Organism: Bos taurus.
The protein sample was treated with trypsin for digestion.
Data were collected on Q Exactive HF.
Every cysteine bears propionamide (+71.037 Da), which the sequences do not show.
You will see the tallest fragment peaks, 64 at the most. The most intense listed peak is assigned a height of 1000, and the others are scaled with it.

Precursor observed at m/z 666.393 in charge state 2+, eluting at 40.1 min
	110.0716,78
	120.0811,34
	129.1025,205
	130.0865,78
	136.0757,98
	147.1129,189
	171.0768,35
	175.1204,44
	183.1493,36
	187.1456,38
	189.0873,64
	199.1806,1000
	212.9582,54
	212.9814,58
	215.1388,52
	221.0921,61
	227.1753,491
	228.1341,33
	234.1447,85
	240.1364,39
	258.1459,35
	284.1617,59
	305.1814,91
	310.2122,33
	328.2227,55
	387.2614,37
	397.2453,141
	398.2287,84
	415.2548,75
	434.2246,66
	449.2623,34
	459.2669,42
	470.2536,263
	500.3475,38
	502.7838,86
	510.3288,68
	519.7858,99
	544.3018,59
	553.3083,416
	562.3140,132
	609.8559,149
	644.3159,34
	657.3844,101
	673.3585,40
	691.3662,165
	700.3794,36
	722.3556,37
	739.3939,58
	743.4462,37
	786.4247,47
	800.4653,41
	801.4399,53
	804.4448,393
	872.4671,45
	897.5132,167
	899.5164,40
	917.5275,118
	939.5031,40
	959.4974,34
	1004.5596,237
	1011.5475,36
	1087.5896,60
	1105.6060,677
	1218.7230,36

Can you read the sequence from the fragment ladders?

Charge 2+ and m/z 666.393 put the neutral mass of the precursor at 1330.771 Da.

y series | from C-terminus | start H2O + H+ (19.018):
y1 147.1129: +128.0951 = K
y2 234.1447: +87.0318 = S
y3 305.1814: +71.0367 = A
y4 434.2246: +129.0432 = E
y5 562.3140: +128.0894 = K
y6 691.3662: +129.0522 = E
y7 804.4448: +113.0786 = L/I
y8 917.5275: +113.0827 = L/I
y9 1004.5596: +87.0321 = S
y10 1105.6060: +101.0464 = T
What is left from the last y ion to MH+: 226.17 = perhaps L/I + L/I

b ladder, read from the N-terminal end, beginning with a proton (1.007):
b2 227.1753: +226.1680 = perhaps L/I + L/I
b3 328.2227: +101.0474 = T
b4 415.2548: +87.0321 = S

The steps fix (226.1680 Da)TSLLEKEASK, where a mass stands for residues that they leave open. Mass does not tell L from I, so L stands for either.

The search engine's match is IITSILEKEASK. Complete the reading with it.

II accounts for the 226.1680 gap (calc. 226.168).
Whole peptide: calculated 1330.771 Da, measured 1330.771.

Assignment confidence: 0.99
Fragment assignments:
y1-18: 129.1025
y1-17: 130.0865
y1: 147.1129
int(TS-18): 171.0768
int(IT-28): 187.1456
int(TS): 189.0873
a2: 199.1806
int(IT): 215.1388
b2: 227.1753
y2: 234.1447
int(EK-18): 240.1364
int(EK): 258.1459
y3: 305.1814
b3-18: 310.2122
b3: 328.2227
a4: 387.2614
b4-18: 397.2453
b4: 415.2548
y4: 434.2246
y8^2: 459.2669
y9^2: 502.7838
b5-18: 510.3288
y10^2: 553.3083
y5: 562.3140
y11^2: 609.8559
parent-18^2: 657.3844
y6: 691.3662
y7: 804.4448
y8-18: 899.5164
y8: 917.5275
y9: 1004.5596
y10-18: 1087.5896
y10: 1105.6060